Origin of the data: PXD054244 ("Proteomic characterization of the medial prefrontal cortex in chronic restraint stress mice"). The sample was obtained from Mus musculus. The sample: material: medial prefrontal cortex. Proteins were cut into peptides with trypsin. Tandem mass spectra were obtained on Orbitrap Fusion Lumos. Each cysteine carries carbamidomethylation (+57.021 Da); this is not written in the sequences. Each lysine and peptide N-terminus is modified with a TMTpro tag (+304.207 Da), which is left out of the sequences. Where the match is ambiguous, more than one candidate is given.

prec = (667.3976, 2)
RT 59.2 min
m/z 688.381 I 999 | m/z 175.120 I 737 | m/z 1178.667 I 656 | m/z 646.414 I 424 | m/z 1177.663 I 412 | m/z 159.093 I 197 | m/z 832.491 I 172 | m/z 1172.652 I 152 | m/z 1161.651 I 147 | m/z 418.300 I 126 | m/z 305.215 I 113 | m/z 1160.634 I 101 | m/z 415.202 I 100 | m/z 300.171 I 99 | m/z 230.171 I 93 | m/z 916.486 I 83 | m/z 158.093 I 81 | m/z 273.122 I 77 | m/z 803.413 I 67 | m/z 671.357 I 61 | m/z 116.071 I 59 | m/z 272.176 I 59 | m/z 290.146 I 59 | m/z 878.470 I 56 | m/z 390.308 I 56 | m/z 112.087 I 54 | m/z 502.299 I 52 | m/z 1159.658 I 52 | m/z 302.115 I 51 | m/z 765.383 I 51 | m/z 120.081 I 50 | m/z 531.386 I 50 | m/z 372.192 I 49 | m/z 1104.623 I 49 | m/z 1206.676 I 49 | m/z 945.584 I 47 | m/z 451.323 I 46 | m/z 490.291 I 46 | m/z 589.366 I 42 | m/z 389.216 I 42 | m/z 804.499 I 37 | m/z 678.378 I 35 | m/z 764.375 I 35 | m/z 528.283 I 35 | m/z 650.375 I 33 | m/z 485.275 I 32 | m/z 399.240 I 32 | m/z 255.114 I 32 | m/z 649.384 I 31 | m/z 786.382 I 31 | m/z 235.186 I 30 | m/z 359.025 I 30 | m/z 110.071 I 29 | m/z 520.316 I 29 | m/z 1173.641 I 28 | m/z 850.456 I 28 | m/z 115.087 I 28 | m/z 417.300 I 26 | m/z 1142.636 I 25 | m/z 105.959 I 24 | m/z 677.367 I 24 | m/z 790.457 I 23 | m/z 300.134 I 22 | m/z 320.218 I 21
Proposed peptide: LLDWLVDR
ID confidence: 99%
Modifications: only the fixed ones; Calculated mass: 1332.7726 Da; Share of listed intensity explained: 62%; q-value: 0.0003; Protein: CDK5 regulatory subunit-associated protein 3 (Cdk5rap3, Q99LM2); Location: 16-23; Organism: Mus musculus; Stretches of unproven order: none
Fragment matches: [(112.09, "immonium R-NH3"), (158.09, "y1-NH3"), (159.09, "immonium W"), (175.12, "y1"), (272.18, "internal WL-CO"), (273.12, "y2-NH3"), (290.15, "y2"), (300.17, "internal WL"), (302.12, "internal DW"), (305.22, "intact tag"), (372.19, "y3-NH3"), (389.22, "y3"), (390.31, "a1"), (399.24, "internal WLV"), (415.20, "internal LDW"), (418.30, "b1"), (485.28, "y4-NH3"), (502.30, "y4"), (528.28, "internal LDWL"), (531.39, "b2"), (646.41, "b3"), (671.36, "y5-NH3"), (688.38, "y5"), (786.38, "y6-NH3"), (803.41, "y6"), (804.50, "a4"), (832.49, "b4"), (916.49, "y7"), (945.58, "b5"), (1159.66, "b7")]